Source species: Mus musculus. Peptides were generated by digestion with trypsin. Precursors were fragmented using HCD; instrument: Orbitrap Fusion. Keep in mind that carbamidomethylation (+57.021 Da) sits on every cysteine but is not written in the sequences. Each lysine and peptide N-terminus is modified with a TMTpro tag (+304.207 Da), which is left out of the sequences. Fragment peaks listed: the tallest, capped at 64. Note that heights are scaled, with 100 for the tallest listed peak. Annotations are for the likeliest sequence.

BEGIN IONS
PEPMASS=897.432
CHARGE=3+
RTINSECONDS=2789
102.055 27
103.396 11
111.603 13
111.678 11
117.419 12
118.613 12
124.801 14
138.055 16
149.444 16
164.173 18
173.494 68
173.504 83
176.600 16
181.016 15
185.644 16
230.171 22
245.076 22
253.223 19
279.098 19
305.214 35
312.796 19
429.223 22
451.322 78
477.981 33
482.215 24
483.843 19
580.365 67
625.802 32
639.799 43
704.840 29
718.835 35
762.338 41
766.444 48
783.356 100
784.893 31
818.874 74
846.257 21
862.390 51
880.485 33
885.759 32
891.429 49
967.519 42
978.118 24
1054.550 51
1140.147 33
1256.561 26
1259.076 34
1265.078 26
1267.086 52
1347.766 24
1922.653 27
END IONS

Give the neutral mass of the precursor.
Applying (m/z − 1.00728) × 3 yields 2689.274 Da.

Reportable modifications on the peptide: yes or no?
No, none.

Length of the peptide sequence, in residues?
Peptide length = 19 residues.

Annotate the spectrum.
451.32  y1
580.37  y2
766.44  y3
880.49  y4
967.52  y5
1054.55  y6
639.80  b9^2
718.84  b11^2
783.36  b12^2
818.87  b13^2
862.39  b14^2
891.43  precursor-H2O^3
102.06  imm(E)
305.21  whole tag

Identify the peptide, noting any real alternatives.
GDRGEESNESAEASSNWEK [99%]